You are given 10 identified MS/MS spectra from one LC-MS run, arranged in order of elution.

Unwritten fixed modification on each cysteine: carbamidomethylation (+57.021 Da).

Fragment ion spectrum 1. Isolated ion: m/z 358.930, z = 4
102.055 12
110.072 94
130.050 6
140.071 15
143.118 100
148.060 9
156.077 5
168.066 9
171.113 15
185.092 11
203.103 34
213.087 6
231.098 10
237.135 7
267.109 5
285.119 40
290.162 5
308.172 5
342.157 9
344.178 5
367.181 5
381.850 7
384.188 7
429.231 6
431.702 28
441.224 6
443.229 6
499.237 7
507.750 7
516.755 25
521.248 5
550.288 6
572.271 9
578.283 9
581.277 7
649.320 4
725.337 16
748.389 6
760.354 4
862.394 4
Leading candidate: GLTEGLHGFHVHE (99%)
Peak assignments: 143.118: a2 | 110.072: immonium H | 285.119: y2 | 203.103: internal-TE-CO | 431.702: y7++ | 516.755: y9++ | 725.337: y6 | 171.113: b2 | 102.055: immonium E | 231.098: internal-TE | 148.060: y1 | 572.271: y10-H2O++ | 342.157: internal-HGF | 581.277: y10++ | 384.188: y3 | 237.135: internal-HV | 507.750: y9-H2O++ | 441.224: internal-GFHV | 130.050: y1-H2O | 213.087: internal-TE-H2O | 521.248: y4 | 308.172: internal-GLH | 267.109: y2-H2O | 862.394: y7

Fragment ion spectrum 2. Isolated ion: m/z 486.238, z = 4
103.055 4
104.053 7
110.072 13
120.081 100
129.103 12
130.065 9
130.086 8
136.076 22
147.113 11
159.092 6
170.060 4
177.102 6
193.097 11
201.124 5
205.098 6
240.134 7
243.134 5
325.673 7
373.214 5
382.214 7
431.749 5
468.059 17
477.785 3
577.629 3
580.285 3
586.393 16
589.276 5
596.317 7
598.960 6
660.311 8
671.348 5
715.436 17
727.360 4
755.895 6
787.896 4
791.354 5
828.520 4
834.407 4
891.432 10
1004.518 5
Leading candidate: FGYSNRVVDLMAHM[Oxidation]ASK (90%)
Peak assignments: 120.081: immonium F | 136.076: immonium Y | 110.072: immonium H | 129.103: y1-H2O | 147.113: y1 | 130.086: y1-NH3 | 660.311: y6 | 596.317: y6-CH4SO | 104.053: immonium M | 755.895: y14-CH4SO++ | 177.102: a2 | 598.960: y16+++ | 205.098: b2 | 791.354: y7 | 589.276: y5 | 727.360: y7-CH4SO | 787.896: y14++

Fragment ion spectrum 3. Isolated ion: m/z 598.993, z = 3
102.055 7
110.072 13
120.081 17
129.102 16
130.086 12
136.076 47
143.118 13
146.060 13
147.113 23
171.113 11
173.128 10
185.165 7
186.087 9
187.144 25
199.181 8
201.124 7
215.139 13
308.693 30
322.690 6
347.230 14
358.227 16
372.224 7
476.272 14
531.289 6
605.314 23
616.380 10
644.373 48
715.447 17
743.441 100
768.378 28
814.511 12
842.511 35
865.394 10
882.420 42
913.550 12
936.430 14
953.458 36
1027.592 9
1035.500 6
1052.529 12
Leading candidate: SSLRSIVVANYEESIK (99%)
Peak assignments: 743.441: b7 | 644.373: b6 | 136.076: immonium Y | 882.420: y7 | 953.458: y8 | 842.511: b8 | 768.378: y6 | 605.314: y5 | 147.113: y1 | 715.447: a7 | 129.102: y1-H2O | 347.230: y3 | 936.430: y8-NH3 | 476.272: y4 | 143.118: internal-VA-CO | 913.550: b9 | 814.511: a8 | 130.086: y1-NH3 | 1052.529: y9 | 171.113: internal-VA | 173.128: internal-SL-CO | 616.380: a6 | 865.394: y7-NH3 | 1027.592: b10 | 186.087: internal-AN | 201.124: internal-SL | 102.055: immonium E | 372.224: b7++ | 1035.500: y9-NH3 | 531.289: b5 | 322.690: b6++

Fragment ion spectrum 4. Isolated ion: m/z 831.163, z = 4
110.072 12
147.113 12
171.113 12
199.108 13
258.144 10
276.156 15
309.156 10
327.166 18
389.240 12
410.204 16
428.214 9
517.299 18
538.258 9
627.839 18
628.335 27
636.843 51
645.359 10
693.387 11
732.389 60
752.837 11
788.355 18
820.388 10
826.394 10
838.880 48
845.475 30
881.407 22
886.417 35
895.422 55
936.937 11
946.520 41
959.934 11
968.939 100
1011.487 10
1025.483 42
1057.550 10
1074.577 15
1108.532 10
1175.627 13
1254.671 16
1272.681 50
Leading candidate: AISEHVEDAGVHSGDATLM[Oxidation]LPTQTISQGAIEK (99%)
Peak assignments: 968.939: b19++ | 732.389: y7 | 895.422: b18++ | 636.843: y12++ | 1272.681: y12 | 838.880: b17++ | 1025.483: b20++ | 946.520: y9 | 886.417: b18-H2O++ | 845.475: y8 | 628.335: y6-NH3 | 881.407: b8 | 788.355: b16++ | 627.839: y12-H2O++ | 517.299: y5 | 327.166: internal-PTQ | 1254.671: y12-H2O | 1074.577: y10 | 276.156: y2 | 199.108: internal-PT | 1175.627: y11 | 110.072: immonium H | 147.113: y1 | 171.113: internal-PT-CO | 389.240: y3 | 693.387: y13++ | 752.837: b15++ | 959.934: b19-H2O++ | 309.156: internal-PTQ-H2O | 258.144: y2-H2O | 826.394: b24+++ | 1057.550: y10-NH3 | 645.359: y6 | 1108.532: b11 | 538.258: b5 | 428.214: internal-PTQT

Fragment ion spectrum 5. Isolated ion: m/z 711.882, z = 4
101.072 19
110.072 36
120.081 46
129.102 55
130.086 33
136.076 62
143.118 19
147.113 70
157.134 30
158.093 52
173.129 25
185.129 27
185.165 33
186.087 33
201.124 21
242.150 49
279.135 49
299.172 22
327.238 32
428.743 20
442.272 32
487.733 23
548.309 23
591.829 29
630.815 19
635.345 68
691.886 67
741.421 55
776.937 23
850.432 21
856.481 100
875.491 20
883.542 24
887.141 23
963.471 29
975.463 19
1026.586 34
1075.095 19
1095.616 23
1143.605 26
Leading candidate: NALMEHPAVVETAVISSPDPVRGEVVK (99%)
Peak assignments: 147.113: y1 | 635.345: y12++ | 691.886: y13++ | 129.102: y1-H2O | 741.421: y14++ | 158.093: a2 | 110.072: immonium H | 186.087: b2 | 130.086: y1-NH3 | 327.238: y3-H2O | 442.272: y8++ | 157.134: internal-AL-CO | 963.471: b9 | 591.829: y11++ | 185.129: internal-AL | 173.129: y3++ | 883.542: y8 | 776.937: y15++ | 548.309: y10++ | 1095.616: y10 | 887.141: y25+++ | 299.172: b3 | 201.124: internal-IS | 1075.095: y21++

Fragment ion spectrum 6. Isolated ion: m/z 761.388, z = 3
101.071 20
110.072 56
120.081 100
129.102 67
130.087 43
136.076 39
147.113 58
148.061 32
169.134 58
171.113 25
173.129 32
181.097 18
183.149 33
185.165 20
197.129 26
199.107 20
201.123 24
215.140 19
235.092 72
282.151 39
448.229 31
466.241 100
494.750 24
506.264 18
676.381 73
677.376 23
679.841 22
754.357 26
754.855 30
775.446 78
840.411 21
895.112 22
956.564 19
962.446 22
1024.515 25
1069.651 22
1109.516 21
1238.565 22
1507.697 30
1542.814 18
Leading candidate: HGGTIPIVPTAEFQDRISGASE (90%)
Peak assignments: 120.081: immonium F | 466.241: b5 | 775.446: b8 | 676.381: b7 | 235.092: y2 | 169.134: internal-VP-CO | 110.072: immonium H | 282.151: b6++ | 173.129: internal-IS-CO | 148.061: y1 | 448.229: b5-H2O | 1507.697: y14 | 754.855: y14++ iso1 | 754.357: y14++ | 197.129: internal-VP | 171.113: internal-PT-CO | 201.123: internal-IS | 1238.565: y11 | 962.446: y9 | 1109.516: y10 | 101.071: immonium Q | 199.107: internal-PT | 215.140: internal-TI | 181.097: internal-PT-H2O

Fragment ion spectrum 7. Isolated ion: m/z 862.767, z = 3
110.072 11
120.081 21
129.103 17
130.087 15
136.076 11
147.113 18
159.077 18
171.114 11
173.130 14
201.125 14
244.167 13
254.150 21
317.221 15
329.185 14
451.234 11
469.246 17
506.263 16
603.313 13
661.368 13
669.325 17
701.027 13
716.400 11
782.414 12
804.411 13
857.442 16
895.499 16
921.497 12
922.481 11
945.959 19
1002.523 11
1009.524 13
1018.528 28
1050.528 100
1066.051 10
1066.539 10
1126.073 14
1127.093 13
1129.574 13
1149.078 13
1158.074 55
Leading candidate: ASLGGTPLYM[Oxidation]DRQGIDILYSGSQK (90%)
Peak assignments: 1050.528: y18++ | 1158.074: y21++ | 1018.528: y18-CH4SO++ | 254.150: b3-H2O | 159.077: b2 | 147.113: y1 | 129.103: y1-H2O | 669.325: y6 | 469.246: b6-H2O | 506.263: y5 | 895.499: y8 | 130.087: y1-NH3 | 1126.073: y21-CH4SO++ | 329.185: b4 | 201.125: internal-SL | 173.130: internal-SL-CO | 1149.078: y21-H2O++ | 1129.574: y20++ | 244.167: a3 | 782.414: y7 | 171.114: internal-LG | 136.076: immonium Y

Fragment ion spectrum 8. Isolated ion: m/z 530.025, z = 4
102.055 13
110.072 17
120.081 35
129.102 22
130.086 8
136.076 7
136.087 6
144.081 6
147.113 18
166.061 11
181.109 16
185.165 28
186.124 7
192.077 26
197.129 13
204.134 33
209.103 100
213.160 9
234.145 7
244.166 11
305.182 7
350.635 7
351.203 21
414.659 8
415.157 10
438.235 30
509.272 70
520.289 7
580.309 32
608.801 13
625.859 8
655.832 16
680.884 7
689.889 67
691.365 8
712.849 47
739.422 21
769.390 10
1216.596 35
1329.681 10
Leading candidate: AHPTLSEAFREANLAASFGK (99%)
Peak assignments: 209.103: b2 | 509.272: y5 | 712.849: b13++ | 120.081: immonium F | 204.134: y2 | 580.309: y6 | 438.235: y4 | 129.102: y1-H2O | 351.203: y3 | 147.113: y1 | 110.072: immonium H | 655.832: b12++ | 181.109: a2 | 102.055: immonium E | 769.390: b14++ | 130.086: y1-NH3 | 691.365: y13++ | 186.124: y2-H2O | 520.289: b5

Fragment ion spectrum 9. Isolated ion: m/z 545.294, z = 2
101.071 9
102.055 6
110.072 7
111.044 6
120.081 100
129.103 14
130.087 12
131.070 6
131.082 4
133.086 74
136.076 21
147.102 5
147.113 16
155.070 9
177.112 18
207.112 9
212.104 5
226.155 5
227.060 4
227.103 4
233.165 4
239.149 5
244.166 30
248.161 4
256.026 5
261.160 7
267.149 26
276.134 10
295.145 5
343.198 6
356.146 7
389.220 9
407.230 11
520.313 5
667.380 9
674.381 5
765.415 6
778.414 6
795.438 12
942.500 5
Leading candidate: FFQFLYPK (99%)
Peak assignments: 120.081: immonium F | 244.166: y2 | 267.149: a2 | 136.076: immonium Y | 147.113: y1 | 129.103: y1-H2O | 795.438: y6 | 130.087: y1-NH3 | 407.230: y3 | 276.134: internal-FQ | 667.380: y5 | 389.220: y3-H2O | 101.071: immonium Q | 261.160: internal-FL | 778.414: y6-NH3 | 226.155: y2-H2O | 942.500: y7 | 295.145: b2 | 520.313: y4 | 233.165: internal-FL-CO

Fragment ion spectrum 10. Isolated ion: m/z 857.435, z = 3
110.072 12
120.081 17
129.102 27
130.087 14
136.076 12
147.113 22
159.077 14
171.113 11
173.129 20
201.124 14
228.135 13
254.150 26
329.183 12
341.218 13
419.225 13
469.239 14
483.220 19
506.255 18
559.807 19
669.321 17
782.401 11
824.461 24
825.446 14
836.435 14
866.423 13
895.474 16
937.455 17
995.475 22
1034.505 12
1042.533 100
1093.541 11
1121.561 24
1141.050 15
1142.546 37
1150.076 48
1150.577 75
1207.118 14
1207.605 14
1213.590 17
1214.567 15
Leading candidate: ASLGGTPLYMDRQGIDILYSGSQK (90%)
Peak assignments: 1042.533: y18++ | 1150.577: y21++ iso1 | 1150.076: y21++ | 129.102: y1-H2O | 254.150: b3-H2O | 1121.561: y20++ | 147.113: y1 | 173.129: internal-SL-CO | 506.255: y5 | 669.321: y6 | 937.455: y16++ | 895.474: y8 | 1141.050: y21-H2O++ | 469.239: b6-H2O | 201.124: internal-SL | 159.077: b2 | 130.087: y1-NH3 | 419.225: y4 | 228.135: internal-LGG | 329.183: b4 | 136.076: immonium Y | 171.113: internal-LG | 782.401: y7

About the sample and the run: Organism: Homo sapiens. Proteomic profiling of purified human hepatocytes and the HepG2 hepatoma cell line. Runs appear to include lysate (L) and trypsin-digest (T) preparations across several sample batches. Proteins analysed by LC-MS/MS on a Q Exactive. Fragmentation = HCD.